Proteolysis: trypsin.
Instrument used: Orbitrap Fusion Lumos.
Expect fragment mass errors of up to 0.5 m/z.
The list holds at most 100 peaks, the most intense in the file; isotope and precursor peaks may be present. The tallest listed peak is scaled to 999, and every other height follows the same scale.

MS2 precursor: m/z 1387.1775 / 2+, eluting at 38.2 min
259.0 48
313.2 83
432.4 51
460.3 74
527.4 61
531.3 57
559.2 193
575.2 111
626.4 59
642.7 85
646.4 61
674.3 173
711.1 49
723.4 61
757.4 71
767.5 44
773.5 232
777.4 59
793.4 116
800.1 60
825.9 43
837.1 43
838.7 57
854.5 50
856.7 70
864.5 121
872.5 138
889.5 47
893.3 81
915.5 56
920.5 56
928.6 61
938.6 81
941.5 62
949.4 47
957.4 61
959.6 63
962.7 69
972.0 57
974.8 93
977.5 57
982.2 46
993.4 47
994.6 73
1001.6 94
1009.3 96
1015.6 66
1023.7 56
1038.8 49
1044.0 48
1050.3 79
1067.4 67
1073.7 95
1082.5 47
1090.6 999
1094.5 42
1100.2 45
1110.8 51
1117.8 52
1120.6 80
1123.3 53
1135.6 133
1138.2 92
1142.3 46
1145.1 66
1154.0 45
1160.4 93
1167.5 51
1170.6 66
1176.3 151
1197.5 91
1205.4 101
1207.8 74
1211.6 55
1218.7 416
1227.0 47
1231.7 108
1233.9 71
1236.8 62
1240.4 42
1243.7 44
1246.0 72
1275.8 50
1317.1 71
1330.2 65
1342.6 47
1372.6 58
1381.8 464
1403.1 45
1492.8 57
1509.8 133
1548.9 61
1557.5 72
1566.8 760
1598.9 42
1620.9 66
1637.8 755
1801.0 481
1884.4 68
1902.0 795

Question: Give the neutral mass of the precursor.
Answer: Applying (m/z − 1.00728) × 2 yields 2772.340 Da.

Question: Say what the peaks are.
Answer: 793.4 y6 | 864.5 y7 | 993.4 y8 | 1090.6 y9 | 1218.7 y10 | 1381.8 y11 | 1509.8 y12 | 1566.8 y13 | 1637.8 y14 | 1801.0 y15 | 1902.0 y16 | 626.4 b7 | 773.5 b8 | 872.5 b9 | 1492.8 y12-NH3 | 1548.9 y13-H2O | 1620.9 y14-NH3 | 854.5 b9-H2O | 527.4 a6

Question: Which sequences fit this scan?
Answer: VVDPSGAFVTYAGQYQPEAQTFLER
Confidence: 0.99
Alternative assignments: none found